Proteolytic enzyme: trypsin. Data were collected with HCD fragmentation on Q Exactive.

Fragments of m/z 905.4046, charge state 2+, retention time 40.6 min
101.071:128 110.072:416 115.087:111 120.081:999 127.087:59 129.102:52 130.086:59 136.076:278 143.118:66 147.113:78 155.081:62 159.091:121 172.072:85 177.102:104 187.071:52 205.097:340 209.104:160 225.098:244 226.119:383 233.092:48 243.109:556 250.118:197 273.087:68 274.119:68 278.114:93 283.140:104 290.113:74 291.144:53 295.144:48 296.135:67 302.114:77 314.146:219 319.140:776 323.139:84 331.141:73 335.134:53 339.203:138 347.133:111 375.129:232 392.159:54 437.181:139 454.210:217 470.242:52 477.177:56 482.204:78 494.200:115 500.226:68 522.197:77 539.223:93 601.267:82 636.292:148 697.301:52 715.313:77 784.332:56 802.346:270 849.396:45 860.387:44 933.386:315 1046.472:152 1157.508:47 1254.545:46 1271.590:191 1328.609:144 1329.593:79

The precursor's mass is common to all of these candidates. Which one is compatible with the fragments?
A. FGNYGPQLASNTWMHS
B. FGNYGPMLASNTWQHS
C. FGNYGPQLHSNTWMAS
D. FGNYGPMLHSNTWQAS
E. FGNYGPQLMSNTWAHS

Result: E, FGNYGPQLMSNTWAHS.

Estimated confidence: 0.99
Matched peaks: y2+ (243.109) | y3+ (314.146) | y4+ (500.226) | y5+ (601.267) | y6+ (715.313) | y7+ (802.346) | y8+ (933.386) | y9+ (1046.472) | y11+ (1271.590) | y11++ (636.292) | y12+ (1328.609) | b2+ (205.097) | b3+ (319.140) | b4+ (482.204) | b5+ (539.223) | y2-H2O+ (225.098) | y3-H2O+ (296.135) | y6-H2O+ (697.301) | y7-H2O+ (784.332) | y10-NH3+ (1157.508) | y11-NH3+ (1254.545) | b3-NH3+ (302.114) | b5-NH3+ (522.197) | b8-NH3+ (860.387) | a2+ (177.102) | a3+ (291.144) | a4+ (454.210) | int GP-CO (127.087) | int GP (155.081) | int GN (172.072) | int AH (209.104) | int PQ (226.119) | int NY-CO (250.118) | int NY (278.114) | int GPQ (283.140) | int GNY (335.134) | int PQL (339.203) | int GNYG (392.159) | int PQLM (470.242) | imm Q (101.071) | imm H (110.072) | imm F (120.081) | imm Y (136.076) | imm W (159.091)